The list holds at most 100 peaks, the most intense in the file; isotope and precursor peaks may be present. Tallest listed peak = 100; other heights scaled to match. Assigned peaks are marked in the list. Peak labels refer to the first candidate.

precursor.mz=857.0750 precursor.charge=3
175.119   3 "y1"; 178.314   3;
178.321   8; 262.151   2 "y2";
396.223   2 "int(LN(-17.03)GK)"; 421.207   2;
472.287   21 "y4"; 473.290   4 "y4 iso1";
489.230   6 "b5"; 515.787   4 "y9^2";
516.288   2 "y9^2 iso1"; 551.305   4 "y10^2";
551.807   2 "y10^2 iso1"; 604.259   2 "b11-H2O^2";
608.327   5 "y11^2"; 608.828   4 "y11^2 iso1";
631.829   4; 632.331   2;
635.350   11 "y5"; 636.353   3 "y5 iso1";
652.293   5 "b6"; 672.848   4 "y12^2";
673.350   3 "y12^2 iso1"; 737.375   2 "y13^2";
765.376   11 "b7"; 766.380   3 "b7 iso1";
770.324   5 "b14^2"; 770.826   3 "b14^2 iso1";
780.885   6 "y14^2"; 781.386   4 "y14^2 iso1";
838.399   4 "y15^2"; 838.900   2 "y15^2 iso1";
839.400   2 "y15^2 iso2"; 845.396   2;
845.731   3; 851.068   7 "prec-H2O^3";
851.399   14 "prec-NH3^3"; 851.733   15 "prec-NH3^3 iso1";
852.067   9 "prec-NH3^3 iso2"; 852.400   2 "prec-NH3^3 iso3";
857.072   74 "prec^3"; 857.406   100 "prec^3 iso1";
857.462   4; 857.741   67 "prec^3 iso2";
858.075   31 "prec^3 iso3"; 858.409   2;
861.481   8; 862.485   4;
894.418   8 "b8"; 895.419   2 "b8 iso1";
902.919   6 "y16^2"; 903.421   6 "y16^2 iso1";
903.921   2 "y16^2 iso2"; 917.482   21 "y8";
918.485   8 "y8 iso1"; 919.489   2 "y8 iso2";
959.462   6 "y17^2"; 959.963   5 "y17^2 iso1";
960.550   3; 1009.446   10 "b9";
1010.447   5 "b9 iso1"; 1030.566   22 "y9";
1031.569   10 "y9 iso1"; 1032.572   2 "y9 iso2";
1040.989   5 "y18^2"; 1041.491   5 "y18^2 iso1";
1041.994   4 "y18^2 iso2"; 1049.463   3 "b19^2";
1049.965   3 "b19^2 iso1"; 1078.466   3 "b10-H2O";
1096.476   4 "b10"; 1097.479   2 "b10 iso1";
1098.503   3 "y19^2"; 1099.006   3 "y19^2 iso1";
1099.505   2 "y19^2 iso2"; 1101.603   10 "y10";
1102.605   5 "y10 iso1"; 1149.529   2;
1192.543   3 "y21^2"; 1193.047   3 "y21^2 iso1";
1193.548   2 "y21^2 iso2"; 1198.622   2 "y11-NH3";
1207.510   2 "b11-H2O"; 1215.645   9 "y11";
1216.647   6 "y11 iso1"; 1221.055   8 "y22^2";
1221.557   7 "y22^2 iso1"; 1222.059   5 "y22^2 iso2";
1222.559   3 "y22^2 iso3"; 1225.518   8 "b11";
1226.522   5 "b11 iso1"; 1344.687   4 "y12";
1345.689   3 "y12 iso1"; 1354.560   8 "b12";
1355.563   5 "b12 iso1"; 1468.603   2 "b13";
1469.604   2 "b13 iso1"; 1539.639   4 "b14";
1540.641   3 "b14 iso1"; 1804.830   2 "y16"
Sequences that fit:
1. KGSTDYIEDSEENALN(-17.03)GKYPLSR (confidence 0.75)
2. none of these (confidence 0.25)
Neutral mass: 2568.203 Da

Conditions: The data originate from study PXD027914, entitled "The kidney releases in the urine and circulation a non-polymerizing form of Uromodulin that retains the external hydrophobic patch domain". Recorded for this sample: organism: Homo sapiens; method: Orbitrap Fusion Lumos, trypsin digest, EThcD. The peptides come from proteins digested with trypsin. For these spectra the fragmentation method was HCD.